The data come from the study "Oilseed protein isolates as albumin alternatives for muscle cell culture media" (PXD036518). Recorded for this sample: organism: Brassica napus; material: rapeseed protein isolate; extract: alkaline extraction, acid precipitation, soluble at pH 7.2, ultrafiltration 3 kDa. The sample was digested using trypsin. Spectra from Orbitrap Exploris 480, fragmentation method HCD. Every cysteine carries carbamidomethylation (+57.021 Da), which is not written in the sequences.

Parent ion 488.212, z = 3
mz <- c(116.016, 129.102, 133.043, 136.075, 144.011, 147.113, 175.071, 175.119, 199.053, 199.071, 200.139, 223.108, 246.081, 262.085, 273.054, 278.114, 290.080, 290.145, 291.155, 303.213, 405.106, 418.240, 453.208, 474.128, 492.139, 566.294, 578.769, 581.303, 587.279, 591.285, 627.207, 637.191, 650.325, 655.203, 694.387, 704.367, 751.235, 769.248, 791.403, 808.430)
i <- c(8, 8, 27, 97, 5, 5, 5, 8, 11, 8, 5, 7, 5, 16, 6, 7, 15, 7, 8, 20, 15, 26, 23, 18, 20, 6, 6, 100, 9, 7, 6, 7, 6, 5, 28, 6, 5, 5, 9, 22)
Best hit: CEDSYNIYDRK [99%]
Modifications: only the fixed ones; Molecular formula: C61H91N17O23S; Theoretical neutral mass: 1461.6194 Da; Bonds covered: 9 of 10; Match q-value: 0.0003; Neutral mass: 1461.614 Da; Residues the ladder does not order: C1-E2
Fragment annotation:
m/z 147.11: y1
m/z 303.21: y2
m/z 418.24: y3
m/z 581.30: y4
m/z 291.16: y4++
m/z 694.39: y5
m/z 808.43: y6
m/z 587.28: y9++
m/z 290.08: b2
m/z 405.11: b3
m/z 492.14: b4
m/z 655.20: b5
m/z 769.25: b6
m/z 129.10: y1-H2O
m/z 791.40: y6-NH3
m/z 578.77: y9-NH3++
m/z 474.13: b4-H2O
m/z 637.19: b5-H2O
m/z 751.24: b6-H2O
m/z 133.04: a1
m/z 262.09: a2
m/z 627.21: a5
m/z 278.11: int. YN
m/z 136.08: immonium Y